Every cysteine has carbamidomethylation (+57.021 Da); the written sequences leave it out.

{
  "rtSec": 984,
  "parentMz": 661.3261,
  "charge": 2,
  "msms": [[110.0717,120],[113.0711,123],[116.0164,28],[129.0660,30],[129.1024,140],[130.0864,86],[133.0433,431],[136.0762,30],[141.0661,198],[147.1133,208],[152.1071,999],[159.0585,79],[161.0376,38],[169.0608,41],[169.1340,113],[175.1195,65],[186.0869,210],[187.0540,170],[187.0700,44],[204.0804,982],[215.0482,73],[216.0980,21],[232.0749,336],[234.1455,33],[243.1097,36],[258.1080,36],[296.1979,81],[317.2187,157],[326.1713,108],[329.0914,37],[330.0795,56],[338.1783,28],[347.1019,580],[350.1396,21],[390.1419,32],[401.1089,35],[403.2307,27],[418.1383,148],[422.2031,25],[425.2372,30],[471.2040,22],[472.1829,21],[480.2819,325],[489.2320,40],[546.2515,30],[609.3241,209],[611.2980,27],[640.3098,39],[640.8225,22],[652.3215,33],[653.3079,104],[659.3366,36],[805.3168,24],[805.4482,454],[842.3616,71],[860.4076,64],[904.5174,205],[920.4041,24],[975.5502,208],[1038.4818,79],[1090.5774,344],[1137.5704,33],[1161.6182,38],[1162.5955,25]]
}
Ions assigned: 147.1133: y1+ +K, 317.2187: y3+ +GI, 480.2819: y4+ +Y, 609.3241: y5+ +E, 805.4482: y6+ +K[Crotonyl], 403.2307: y6++, 904.5174: y7+ +V, 975.5502: y8+ +A, 1090.5774: y9+ +D, 1161.6182: y10+ +A, 232.0749: b2+ +CA, 347.1019: b3+ +D, 418.1383: b4+ +A, 129.1024: y1-H2O+, 130.0864: y1-NH3+, 329.0914: b3-H2O+, 133.0433: a1+, 204.0804: a2+, 390.1419: a4+, 652.3215: precursor-H2O++, 187.0700: internal AD, 258.1080: internal ADA, 296.1979: internal VK[Crotonyl], 326.1713: internal K[Crotonyl]E, 425.2372: internal VK[Crotonyl]E, 489.2320: internal K[Crotonyl]EY, 136.0762: Imm-Y
Shortlist:
1. CADAVK[Crotonyl]EYGIK (0.99)
PTMs: crotonylation on K6
Explained intensity: 63%
Backbone bonds with an ion: 9 of 10
Taxon: Escherichia coli
Order taken from the database: G9-I10

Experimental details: Sampled organism(s): Escherichia coli. Sample conditions: material: whole-cell protein; genotype: wild type; extract: crotonyl-lysine peptide enrichment. Digestion of the proteins employed trypsin. Instrument: Q Exactive; fragmentation: HCD.